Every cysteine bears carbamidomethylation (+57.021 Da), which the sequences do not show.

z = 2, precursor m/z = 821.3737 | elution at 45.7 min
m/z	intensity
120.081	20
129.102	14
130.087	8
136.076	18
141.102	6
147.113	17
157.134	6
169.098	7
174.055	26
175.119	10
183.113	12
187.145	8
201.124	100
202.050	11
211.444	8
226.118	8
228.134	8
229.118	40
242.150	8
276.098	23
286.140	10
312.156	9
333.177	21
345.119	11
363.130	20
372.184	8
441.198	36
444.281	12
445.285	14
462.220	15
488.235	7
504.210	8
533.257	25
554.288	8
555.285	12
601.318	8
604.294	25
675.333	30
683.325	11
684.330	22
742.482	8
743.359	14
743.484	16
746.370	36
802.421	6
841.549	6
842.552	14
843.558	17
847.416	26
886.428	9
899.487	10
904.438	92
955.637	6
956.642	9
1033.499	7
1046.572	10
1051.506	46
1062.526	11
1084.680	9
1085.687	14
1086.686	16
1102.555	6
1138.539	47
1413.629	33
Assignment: DIGW(+31.99)SFGTAAAAEGEK
Probability correct: 90%
Molecular formula: C71H104N18O27 | Mass error: +0.6 ppm | Backbone bonds with an ion: 13 of 15 | Protein: Phosphomannomutase (manB2, Q0K7R0) | Measured neutral mass: 1640.733 Da
Ions assigned:
imm. F	120.081
y1-H2O	129.102
y1-NH3	130.087
y1	147.113
a2	201.124
b2	229.118
int GW(+31.99)	276.098
b3	286.140
y3	333.177
int GW(+31.99)S-H2O	345.119
int GW(+31.99)S	363.130
y4	462.220
b4	504.210
y5	533.257
y6	604.294
y7	675.333
y8	746.370
y9	847.416
y10-H2O	886.428
y10	904.438
y11-H2O	1033.499
y11	1051.506
y12	1138.539
y14	1413.629

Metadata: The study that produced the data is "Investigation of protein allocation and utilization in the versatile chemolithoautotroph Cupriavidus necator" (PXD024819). Biological source: Cupriavidus necator H16. The sample: strain: H16 (DSM 428); genome: GCA_000009285.2; material: whole cells; setting: chemostat steady state; medium: minimal medium, ammonium limitation (fructose carbon source); dilution rate: 0.25 per hour. The proteins were cleaved with trypsin. Mass spectrometer: Q Exactive HF. Fragmentation method: HCD.